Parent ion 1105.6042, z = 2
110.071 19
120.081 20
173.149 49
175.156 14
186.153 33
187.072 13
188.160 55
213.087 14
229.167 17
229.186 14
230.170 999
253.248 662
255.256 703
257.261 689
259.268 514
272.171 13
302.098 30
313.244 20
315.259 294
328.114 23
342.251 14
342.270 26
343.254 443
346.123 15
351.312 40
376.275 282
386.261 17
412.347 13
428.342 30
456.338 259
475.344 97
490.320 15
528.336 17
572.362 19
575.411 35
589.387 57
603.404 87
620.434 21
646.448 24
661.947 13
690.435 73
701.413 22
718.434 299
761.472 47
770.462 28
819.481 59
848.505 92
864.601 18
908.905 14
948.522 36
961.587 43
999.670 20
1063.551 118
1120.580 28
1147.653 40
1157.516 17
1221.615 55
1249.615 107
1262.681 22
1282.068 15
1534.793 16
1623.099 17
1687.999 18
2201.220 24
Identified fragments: 230.170 = intact tag | 343.254 = b1 | 718.434 = b4 | 315.259 = a1 | 376.275 = y1 | 456.338 = b2 | 1063.551 = b7 | 1249.615 = b9 | 475.344 = y2 | 848.505 = y6 | 603.404 = b3 | 690.435 = y4 | 819.481 = b5 | 589.387 = y3 | 1221.615 = a9 | 761.472 = y5 | 961.587 = y7 | 1147.653 = y9 | 948.522 = b6 | 575.411 = a3 | 428.342 = a2 | 302.098 = internal EDG | 1120.580 = b8 | 328.114 = internal DTE-H2O | 1262.681 = y10 | 120.081 = F immonium | 572.362 = y3-NH3 | 346.123 = internal DTE
Proposed peptide: (+229.16)-ILFDTEDGEISATNVK(+229.16)
Certainty: firm, 99%
Elemental formula: C92[13C]8H162N20[15N]2O33 | Precursor mass error: +2.5 ppm | Intensity explained: 53% | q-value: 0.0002 | Source protein: Cupin type-1 domain-containing protein (KIW84_024656, A0A9D5BCZ9) | Neutral mass: 2209.194 Da

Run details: Biological source: Lathyrus oleraceus subsp. oleraceus. The sample: material: seed protein isolate. The protein sample was treated with trypsin for digestion. The instrument was Q Exactive.